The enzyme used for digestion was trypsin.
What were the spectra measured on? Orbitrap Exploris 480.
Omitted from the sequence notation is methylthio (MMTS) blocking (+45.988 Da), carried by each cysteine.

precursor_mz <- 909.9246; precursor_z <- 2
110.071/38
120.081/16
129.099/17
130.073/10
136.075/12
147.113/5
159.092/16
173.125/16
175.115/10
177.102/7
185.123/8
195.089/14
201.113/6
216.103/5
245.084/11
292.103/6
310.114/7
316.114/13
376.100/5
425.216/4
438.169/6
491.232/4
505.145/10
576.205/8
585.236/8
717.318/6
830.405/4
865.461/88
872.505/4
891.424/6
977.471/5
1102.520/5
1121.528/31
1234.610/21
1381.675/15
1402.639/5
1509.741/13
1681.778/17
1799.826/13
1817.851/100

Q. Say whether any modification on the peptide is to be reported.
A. No.

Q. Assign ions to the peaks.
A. 425.216 y3 | 717.318 y5 | 830.405 y6 | 977.471 y7 | 1121.528 y9 | 1234.610 y10 | 1381.675 y11 | 1509.741 y12 | 1681.778 y14 | 195.089 b2 | 310.114 b3 | 438.169 b4 | 585.236 b5 | 1102.520 b10 | 292.103 b3-H2O | 110.071 Imm-H | 120.081 Imm-F | 136.075 Imm-Y

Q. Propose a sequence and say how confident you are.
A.
- HGDQFLGSFLYEYSR, 0.99

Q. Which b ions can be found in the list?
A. b2, b3, b4, b5 and b10.

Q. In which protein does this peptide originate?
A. Serum albumin 2 (EOD39_11471, A0A662YVA5, Acipenser ruthenus), residues 386 to 400.

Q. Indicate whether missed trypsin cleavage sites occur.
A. Missed sites: 0.

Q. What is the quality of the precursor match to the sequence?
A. The mass error is -1.5 ppm, as the calculated m/z is 909.9259.